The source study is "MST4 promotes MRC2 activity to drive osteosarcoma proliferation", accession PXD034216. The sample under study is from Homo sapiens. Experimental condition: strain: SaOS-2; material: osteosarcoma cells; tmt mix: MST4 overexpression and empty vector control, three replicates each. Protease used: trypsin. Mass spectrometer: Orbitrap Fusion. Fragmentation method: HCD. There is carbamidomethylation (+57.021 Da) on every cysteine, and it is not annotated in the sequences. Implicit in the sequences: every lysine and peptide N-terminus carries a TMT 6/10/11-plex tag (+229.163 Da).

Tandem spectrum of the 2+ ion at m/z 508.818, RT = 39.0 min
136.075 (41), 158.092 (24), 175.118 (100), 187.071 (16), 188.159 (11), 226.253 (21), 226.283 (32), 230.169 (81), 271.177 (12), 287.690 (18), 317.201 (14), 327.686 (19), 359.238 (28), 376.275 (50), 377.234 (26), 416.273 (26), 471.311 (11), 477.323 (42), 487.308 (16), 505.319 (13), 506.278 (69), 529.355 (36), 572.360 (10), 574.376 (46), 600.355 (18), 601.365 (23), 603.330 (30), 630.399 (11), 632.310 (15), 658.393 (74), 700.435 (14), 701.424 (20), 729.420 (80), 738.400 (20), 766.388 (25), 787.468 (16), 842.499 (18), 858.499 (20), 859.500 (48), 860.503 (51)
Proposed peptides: {"SVLEAIR": "98%"}
Calculated monoisotopic mass: 1015.6229 Da | Bond coverage: 5 of 6 | Precursor neutral mass: 1015.621 Da | Residues whose order the peaks leave open: A5-I6
Fragment assignments: 158.092 (y1-NH3); 175.118 (y1); 230.169 (cleaved tag); 271.177 (y2-NH3); 317.201 (b1); 359.238 (y3); 416.273 (b2); 529.355 (b3); 601.365 (y5); 630.399 (a4); 658.393 (b4); 700.435 (y6)